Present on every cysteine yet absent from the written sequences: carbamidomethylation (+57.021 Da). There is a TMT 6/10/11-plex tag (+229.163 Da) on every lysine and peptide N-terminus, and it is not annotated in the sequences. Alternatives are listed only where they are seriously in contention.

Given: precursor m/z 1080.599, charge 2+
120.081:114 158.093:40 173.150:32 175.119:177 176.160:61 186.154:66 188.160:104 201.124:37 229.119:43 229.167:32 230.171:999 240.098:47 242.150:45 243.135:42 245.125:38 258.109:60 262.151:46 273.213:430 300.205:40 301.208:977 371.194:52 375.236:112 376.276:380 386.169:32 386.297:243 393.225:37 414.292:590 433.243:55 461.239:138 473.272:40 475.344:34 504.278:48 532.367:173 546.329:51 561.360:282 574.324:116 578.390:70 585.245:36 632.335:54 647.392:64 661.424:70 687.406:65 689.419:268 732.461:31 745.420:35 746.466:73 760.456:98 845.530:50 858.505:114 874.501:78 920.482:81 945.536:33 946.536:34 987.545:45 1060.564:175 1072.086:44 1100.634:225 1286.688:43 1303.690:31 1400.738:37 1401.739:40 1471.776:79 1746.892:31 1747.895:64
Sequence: AIFQANADLELLQELSR
Confidence: 99%
Close rivals: none in contention
PTMs: only the fixed ones | Molecular formula: C93[13C]4H159N24[15N]O30 | Intensity explained: 76% | Cleavages seen: 16 of 16 | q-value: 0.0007 | Residues whose order the peaks leave open: none
Interpreted peaks: 120.081 = imm. F | 158.093 = y1-NH3 | 175.119 = y1 | 201.124 = int. LS | 229.119 = int. DL | 230.171 = cleaved tag | 240.098 = int. QE-H2O | 242.150 = int. LQ | 243.135 = int. LE | 245.125 = y2-NH3 | 258.109 = int. QE | 262.151 = y2 | 273.213 = a1 | 301.208 = b1 | 371.194 = int. LQE | 375.236 = y3 | 386.297 = a2 | 414.292 = b2 | 504.278 = y4 | 561.360 = b3 | 632.335 = y5 | 661.424 = a4 | 689.419 = b4 | 732.461 = a5 | 745.420 = y6 | 760.456 = b5 | 858.505 = y7 | 874.501 = b6 | 945.536 = b7 | 946.536 = b7 iso1 | 987.545 = y8 | 1060.564 = b8 | 1072.086 = precursor-NH3^2+ | 1100.634 = y9 | 1286.688 = y11 | 1400.738 = y12 | 1401.739 = y12 iso1 | 1471.776 = y13 | 1746.892 = y15 | 1747.895 = y15 iso1

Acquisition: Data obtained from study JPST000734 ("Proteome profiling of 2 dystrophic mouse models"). The sample comes from Mus musculus. Sample conditions: strain: C57BL/6 background; material: tibialis anterior muscle; health: mixed: healthy and Duchenne muscular dystrophy models; time: 80 weeks of age; multiplexed genotypes: wild type, mdx, mdx52 (3 mice each); fraction: IEF fraction 27. Digestion enzyme: trypsin. Spectra were recorded on Q Exactive using HCD fragmentation.